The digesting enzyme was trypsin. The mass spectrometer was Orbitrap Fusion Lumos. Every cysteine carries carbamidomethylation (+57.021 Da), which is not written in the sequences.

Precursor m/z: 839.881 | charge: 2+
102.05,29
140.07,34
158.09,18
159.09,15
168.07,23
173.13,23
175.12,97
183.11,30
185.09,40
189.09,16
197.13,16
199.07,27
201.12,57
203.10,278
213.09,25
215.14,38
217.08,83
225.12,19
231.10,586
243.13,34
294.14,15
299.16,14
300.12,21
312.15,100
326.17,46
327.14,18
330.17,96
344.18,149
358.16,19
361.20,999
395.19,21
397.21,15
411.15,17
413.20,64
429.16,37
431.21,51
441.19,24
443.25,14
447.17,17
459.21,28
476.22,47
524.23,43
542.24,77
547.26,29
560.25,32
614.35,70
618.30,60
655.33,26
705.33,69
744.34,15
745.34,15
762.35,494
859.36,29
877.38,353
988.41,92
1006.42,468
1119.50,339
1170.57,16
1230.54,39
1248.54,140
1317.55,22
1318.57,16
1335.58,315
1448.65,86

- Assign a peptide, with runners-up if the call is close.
  - TELSELEDGSAADWR	0.99

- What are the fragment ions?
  {"y2": 361.20, "b2": 231.10, "y7": 762.35, "y9": 1006.42, "y8": 877.38, "y10": 1119.50, "y12": 1335.58, "a2": 203.10, "b3": 344.18, "y11": 1248.54, "internal-ELS-H2O": 312.15, "y1": 175.12, "internal-ELS": 330.17, "y9-H2O": 988.41, "y13": 1448.65, "internal-SE": 217.08, "b5-H2O": 542.24, "y6": 705.33, "b4-H2O": 413.20, "y5": 618.30, "internal-LS": 201.12, "b4": 431.21, "y3": 476.22, "b3-H2O": 326.17, "y11-H2O": 1230.54, "internal-EL-CO": 215.14, "internal-EL": 243.13, "b5": 560.25, "internal-LS-H2O": 183.11, "E immonium": 102.05, "y8-H2O": 859.36, "y4": 547.26, "internal-ELSE": 459.21, "internal-SE-H2O": 199.07, "b6-H2O": 655.33, "b2-H2O": 213.09, "internal-LS-CO": 173.13, "y12-H2O": 1317.55, "internal-LED": 358.16, "internal-EL-H2O": 225.12, "y1-NH3": 158.09, "b13": 1318.57, "internal-SE-CO": 189.09, "W immonium": 159.09, "y7-H2O": 744.34, "internal-LSEL": 443.25}

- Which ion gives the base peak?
  Assignment for m/z 361.20: y2, i.e. the last 2 residues (WR), charge 1+.

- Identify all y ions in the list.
  y1, y2, y3, y4, y5, y6, y7, y8, y9, y10, y11, y12 and y13.